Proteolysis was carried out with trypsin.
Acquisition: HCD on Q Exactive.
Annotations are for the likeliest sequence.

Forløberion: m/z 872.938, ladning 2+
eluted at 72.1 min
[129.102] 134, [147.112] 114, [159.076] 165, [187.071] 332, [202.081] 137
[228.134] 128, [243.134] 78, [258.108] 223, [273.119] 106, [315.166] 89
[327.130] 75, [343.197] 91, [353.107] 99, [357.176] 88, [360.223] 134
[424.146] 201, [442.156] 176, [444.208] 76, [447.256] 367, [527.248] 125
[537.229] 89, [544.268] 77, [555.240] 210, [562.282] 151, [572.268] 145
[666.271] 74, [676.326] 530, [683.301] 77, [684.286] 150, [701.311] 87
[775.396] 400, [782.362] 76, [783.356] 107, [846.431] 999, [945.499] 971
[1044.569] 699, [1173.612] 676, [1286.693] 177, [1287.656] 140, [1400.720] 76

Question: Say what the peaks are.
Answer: 147.11 (y1), 360.22 (y4), 447.26 (y5), 562.28 (y6), 676.33 (y7), 775.40 (y8), 846.43 (y9), 945.50 (y10), 1044.57 (y11), 1173.61 (y12), 1286.69 (y13), 187.07 (b2), 258.11 (b3), 572.27 (b6), 701.31 (b7), 129.10 (y1-H2O), 343.20 (y4-NH3), 544.27 (y6-H2O), 327.13 (b4-H2O), 442.16 (b5-NH3), 555.24 (b6-NH3), 683.30 (b7-H2O), 684.29 (b7-NH3), 782.36 (b8-H2O), 783.36 (b8-NH3), 159.08 (a2), 202.08 (SN internal), 228.13 (NL internal), 243.13 (LE internal), 273.12 (ASN internal), 315.17 (SNL internal), 357.18 (NLE internal), 444.21 (SNLE internal)

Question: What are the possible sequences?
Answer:
* GEASNLEVVAVNDSGGVK | 0.99

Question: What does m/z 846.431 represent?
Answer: The ion y9 accounts for m/z 846.431: the last 9 residues (AVNDSGGVK), charge 1+.

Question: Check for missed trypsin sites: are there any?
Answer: Zero.

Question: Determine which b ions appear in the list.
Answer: b2, b3, b6 and b7.

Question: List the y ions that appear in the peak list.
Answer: y1, y4, y5, y6, y7, y8, y9, y10, y11, y12 and y13.